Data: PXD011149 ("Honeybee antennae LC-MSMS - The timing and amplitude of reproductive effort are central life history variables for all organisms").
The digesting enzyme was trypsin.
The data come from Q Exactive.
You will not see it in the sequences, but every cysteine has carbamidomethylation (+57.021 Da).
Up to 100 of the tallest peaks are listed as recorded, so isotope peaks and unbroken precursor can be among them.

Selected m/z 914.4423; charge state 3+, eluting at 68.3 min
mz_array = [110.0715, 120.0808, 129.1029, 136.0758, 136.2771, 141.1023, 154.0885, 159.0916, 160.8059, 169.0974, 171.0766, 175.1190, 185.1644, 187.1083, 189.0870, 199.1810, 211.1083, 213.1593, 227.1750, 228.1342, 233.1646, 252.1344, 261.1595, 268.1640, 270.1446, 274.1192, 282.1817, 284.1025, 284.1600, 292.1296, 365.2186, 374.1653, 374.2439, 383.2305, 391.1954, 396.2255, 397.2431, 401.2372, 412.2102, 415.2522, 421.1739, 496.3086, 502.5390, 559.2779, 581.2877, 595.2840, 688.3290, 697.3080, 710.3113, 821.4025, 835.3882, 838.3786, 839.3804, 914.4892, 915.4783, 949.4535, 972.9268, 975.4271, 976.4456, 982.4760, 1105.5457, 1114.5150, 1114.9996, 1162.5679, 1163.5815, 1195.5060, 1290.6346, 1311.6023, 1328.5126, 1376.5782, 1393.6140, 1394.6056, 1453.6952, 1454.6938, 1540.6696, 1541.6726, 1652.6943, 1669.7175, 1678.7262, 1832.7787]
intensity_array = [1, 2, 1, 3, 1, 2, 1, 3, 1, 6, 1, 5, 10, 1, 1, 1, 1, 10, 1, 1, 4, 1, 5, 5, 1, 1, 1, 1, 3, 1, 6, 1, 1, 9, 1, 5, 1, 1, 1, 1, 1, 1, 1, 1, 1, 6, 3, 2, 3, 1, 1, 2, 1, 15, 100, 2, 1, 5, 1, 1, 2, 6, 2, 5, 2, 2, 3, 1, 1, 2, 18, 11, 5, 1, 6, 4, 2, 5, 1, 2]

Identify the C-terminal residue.
Arginine (R).

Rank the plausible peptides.
IVSTIPAVQYEFPTGYHQDFGSER
Estimated confidence: 99%

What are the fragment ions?
y1 175.12, y3 391.20, y5 595.28, y6 710.31, y7 838.38, y8 975.43, y10 1195.51, y12 1393.61, y12(2+) 697.31, y13 1540.67, y14 1669.72, y15 1832.78, y19(2+) 1114.52, b2 213.16, b4 401.24, y3-NH3 374.17, y12-NH3 1376.58, y14-NH3 1652.69, b3-H2O 282.18, b4-H2O 383.23, b5-H2O 496.31, a2 185.16, internal PA-CO 141.10, internal PA 169.10, internal ST-H2O 171.08, internal VS 187.11, internal ST 189.09, internal VQ 228.13, internal PAV 268.16, internal QY 292.13, internal PAVQ 396.23, internal QYE 421.17, internal PAVQYE 688.33, imm. H 110.07, imm. F 120.08, imm. Y 136.08, y7 M+1 839.38, y12 M+1 1394.61, y13 M+1 1541.67